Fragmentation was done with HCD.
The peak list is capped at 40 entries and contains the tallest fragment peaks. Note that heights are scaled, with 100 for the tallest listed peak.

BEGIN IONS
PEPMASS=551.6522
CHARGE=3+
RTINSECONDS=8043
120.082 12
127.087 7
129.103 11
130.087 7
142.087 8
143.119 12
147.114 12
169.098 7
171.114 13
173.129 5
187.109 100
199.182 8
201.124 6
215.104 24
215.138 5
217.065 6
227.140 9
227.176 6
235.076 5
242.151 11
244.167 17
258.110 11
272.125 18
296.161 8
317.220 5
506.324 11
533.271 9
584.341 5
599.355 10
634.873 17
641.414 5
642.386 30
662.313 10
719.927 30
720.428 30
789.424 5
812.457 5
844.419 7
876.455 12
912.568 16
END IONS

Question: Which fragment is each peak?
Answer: 147.11 = y_1; 244.17 = y_2; 641.41 = y_5; 912.57 = y_8; 506.32 = y_9^2+; 599.36 = y_11^2+; 634.87 = y_12^2+; 719.93 = y_14^2+; 215.10 = b_2; 272.13 = b_3; 129.10 = y_1-18; 130.09 = y_1-17; 227.14 = y_2-17; 187.11 = a_2; 143.12 = internal-GL-28; 171.11 = internal-GL; 242.15 = internal-LQ; 258.11 = internal-AAD; 720.43 = y_14^2+ isotope

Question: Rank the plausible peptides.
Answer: DVGLAADVGTLQRLPK, 0.99

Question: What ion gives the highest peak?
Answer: The signal at m/z 187.109 corresponds to a_2, namely the first 2 residues (DV), charge 1+, minus CO.

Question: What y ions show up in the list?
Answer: y1, y2, y5, y8, y9, y11, y12 and y14.

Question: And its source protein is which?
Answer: Delta(3,5)-Delta(2,4)-dienoyl-CoA isomerase, mitochondrial (ECH1, Q13011), residues 199 to 214.